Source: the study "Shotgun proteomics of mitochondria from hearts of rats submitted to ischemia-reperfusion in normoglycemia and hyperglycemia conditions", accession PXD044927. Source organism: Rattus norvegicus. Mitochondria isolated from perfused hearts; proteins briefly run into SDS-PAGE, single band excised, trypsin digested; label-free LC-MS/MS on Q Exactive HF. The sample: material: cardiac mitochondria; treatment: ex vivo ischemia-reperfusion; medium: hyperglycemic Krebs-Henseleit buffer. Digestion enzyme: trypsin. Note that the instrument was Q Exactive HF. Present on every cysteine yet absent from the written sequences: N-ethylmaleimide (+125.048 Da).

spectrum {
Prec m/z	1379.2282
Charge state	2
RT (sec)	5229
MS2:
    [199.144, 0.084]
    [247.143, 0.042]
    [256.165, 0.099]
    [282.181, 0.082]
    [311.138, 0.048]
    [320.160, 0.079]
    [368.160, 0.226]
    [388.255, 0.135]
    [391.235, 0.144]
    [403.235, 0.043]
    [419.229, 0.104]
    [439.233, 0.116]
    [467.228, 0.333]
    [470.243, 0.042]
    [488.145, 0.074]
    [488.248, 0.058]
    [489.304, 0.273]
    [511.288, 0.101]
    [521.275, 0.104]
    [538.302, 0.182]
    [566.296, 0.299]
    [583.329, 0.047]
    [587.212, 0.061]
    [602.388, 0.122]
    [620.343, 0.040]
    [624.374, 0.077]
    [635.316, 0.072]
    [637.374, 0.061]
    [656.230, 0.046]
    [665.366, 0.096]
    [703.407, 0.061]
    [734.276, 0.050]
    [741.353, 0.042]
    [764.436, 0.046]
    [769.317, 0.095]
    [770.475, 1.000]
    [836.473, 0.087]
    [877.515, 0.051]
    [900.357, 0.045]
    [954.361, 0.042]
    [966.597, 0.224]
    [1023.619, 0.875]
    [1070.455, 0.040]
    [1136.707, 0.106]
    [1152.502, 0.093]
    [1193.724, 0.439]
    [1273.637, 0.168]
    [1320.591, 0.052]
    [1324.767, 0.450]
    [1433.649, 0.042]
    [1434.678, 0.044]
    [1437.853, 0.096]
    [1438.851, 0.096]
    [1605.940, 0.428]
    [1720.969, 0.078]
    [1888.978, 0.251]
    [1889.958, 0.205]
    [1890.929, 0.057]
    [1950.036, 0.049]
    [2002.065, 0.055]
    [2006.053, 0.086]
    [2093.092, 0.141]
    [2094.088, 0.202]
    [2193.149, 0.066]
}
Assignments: y4 = 388.255; y5 +T = 489.304; y6 +I = 602.388; y8 +PA = 770.475; y10 +PV = 966.597; y11 +G = 1023.619; y12 +I = 1136.707; y13 +G = 1193.724; y14 +M = 1324.767; y15 +I = 1437.853; y17 +PA = 1605.940; y18 +D = 1720.969; y20 +GC = 2006.053; y21 +S = 2093.092; b2 +VV = 199.144; b3 +G = 256.165; b4 +Y = 419.229; b5 +F = 566.296; b6 +V = 665.366; b10 = 1152.502; b12 +PA = 1320.591; a4 = 391.235; a5 = 538.302; a6 = 637.374; int(FV) = 247.143; int(PAI) = 282.181; int(YF) = 311.138; int(VGY) = 320.160; int(GYF) = 368.160; int(VGYF) = 467.228; int(PAIMG) = 470.243; int(SGCD) = 488.145; int(PAITGA) = 511.288; int(PAIMGI) = 583.329; y15 iso1 = 1438.851; y21 iso1 = 2094.088
Peptide call: VVGYFVSGCDPAIMGIGPVPAITGALK
ID confidence: secure
Formula: C127H201N29O35S2; Precursor mass error: +5.0 ppm; Matched intensity: 77%; Residues the ladder does not order: G8-C9, P11-A12, P18-V19, P20-A21, G24-K27